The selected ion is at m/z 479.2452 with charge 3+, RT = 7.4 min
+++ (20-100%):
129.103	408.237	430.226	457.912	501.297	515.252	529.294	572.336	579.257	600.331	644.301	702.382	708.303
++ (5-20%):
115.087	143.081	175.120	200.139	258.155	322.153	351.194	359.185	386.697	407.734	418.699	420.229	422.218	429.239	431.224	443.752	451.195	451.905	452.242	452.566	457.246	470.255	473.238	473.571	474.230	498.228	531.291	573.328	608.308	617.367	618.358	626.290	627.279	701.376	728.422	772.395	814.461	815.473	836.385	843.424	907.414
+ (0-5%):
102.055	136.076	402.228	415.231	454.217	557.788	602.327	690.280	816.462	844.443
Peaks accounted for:
  175.120 y1+ +R
  322.153 y2+ +M[Oxidation]
  451.195 y3+ +E
  579.257 y4+ +Q
  708.303 y5+ +E
  836.385 y6+ +K
  418.699 y6++
  907.414 y7+ +A
  454.217 y7++
  359.185 b3+ +RAM
  430.226 b4+ +A
  529.294 b5+ +V
  600.331 b6+ +A
  728.422 b7+ +K
  429.239 b8++ +E
  557.788 b10++ +QE
  258.155 y2-CH4SO+
  644.301 y5-CH4SO+
  690.280 y5-H2O+
  772.395 y6-CH4SO+
  422.218 y7-CH4SO++
  420.229 b8-H2O++
  402.228 a4+
  501.297 a5+
  572.336 a6+
  457.912 p-CH4SO+++
  473.238 p-H2O+++
  473.571 p-NH3+++
  102.055 imm(E)
Top hit: RAMAVAKEQEM[Oxidation]R
Certainty: confident
Modifications: oxidation on M11; Theoretical neutral mass: 1434.7072 Da; Error: +4.6 ppm; Bond coverage: 9 of 11; Order taken from the database: R1-M3

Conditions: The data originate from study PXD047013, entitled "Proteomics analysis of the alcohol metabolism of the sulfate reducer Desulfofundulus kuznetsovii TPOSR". The sample was taken from Desulfofundulus sp. TPOSR. Conditions of this sample: strain: TPOSR (DSM 110707); genome: GCF_011393055.1; material: cells; treatment: lactate (20 mM) as electron donor; time: mid-exponential phase. Proteins were proteolysed with trypsin. Spectra were recorded on Orbitrap Exploris 480 using HCD fragmentation.